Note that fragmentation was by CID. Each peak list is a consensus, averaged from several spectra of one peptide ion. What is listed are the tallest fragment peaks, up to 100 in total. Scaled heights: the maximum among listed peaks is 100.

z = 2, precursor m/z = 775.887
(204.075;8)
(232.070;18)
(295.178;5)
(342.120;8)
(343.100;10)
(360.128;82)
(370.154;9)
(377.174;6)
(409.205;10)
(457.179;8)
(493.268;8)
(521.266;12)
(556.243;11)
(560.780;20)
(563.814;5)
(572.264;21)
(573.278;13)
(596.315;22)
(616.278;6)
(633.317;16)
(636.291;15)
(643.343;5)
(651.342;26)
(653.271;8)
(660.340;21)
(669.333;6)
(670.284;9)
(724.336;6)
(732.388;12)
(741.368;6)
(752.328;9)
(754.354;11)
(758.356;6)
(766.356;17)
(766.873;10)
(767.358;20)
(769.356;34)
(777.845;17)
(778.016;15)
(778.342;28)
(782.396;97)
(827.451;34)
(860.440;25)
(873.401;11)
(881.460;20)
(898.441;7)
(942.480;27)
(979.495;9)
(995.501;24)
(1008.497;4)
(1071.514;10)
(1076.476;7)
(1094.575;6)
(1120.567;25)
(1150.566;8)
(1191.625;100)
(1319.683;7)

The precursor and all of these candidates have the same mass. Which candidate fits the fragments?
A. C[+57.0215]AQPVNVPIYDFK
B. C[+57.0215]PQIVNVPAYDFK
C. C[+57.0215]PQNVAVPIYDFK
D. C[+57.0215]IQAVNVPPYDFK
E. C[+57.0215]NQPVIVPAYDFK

A: C[+57.0215]AQPVNVPIYDFK. b and y ion matches: 17 for A, 3 for B, 7 for C, 5 for D and 3 for E.

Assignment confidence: 99%
Matched peaks: 1191.625 [y10], 782.396 [y6], 360.128 [b3], 769.356 [b7], 651.342 [y11-18(2+)], 995.501 [y8], 596.315 [y10(2+)], 572.264 [y4], 660.340 [y11(2+)], 767.358 [p-17(2+)], 881.460 [y7], 232.070 [b2], 636.291 [int(PIYDF)], 556.243 [b5], 766.873 [p-18(2+)], 343.100 [b3-17], 409.205 [y3], 979.495 [b9], 670.284 [b6], 752.328 [b7-17], 204.075 [a2], 653.271 [b6-17], 457.179 [b4], 342.120 [b3-18], 1319.683 [y11], 1094.575 [y9], 741.368 [a7]